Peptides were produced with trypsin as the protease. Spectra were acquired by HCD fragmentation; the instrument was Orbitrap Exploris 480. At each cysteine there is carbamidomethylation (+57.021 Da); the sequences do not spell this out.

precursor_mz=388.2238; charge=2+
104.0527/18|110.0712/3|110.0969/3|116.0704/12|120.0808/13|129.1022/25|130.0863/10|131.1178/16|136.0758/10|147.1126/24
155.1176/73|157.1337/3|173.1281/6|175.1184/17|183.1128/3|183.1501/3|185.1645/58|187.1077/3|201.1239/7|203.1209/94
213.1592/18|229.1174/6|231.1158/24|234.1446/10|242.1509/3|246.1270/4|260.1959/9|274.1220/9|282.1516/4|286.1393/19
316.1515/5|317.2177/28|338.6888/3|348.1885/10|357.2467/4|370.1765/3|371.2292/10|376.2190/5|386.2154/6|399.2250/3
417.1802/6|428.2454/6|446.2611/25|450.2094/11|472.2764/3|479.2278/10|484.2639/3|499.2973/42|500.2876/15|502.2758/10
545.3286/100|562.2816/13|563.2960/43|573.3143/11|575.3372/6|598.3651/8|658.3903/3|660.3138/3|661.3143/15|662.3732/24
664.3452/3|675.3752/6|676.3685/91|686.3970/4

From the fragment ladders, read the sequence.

Neutral mass 774.433 Da (precursor m/z 388.2238, 2+).

y series, read from the C-terminus, starting from water plus a proton (19.018):
y1 147.1126: +128.0948 = K
y2 260.1959: +113.0833 = L/I
y3 317.2177: +57.0218 = G
y4 446.2611: +129.0434 = E
y5 545.3286: +99.0675 = V
y6 676.3685: +131.0399 = M
Subtracting the last y ion from MH+: 99.07 = V

The matched sequence, VMVEGLK, has a theoretical mass of 774.431 Da. These steps cannot tell L from I.

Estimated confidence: secure
Peaks accounted for: {"y5": 545.3286, "a2": 203.1209, "y6": 676.3685, "y3": 317.2177, "y1-H2O": 129.1022, "y4": 446.2611, "y1": 147.1126, "b2": 231.1158, "int. VEG": 286.1393, "imm. M": 104.0527, "y1-NH3": 130.0863, "y2": 260.1959, "int. VE-CO": 201.1239, "y4-H2O": 428.2454, "int. MVEG": 417.1802, "int. VE": 229.1174, "int. VEGL": 399.2250, "y6 2+": 338.6888}
Likely interfering peptide: RPFTAIMGGSK (3+, m/z 388.88): y2 234.1446, y4 348.1885, y5 479.2278, b4 502.2758, b5 573.3143, b6 686.3970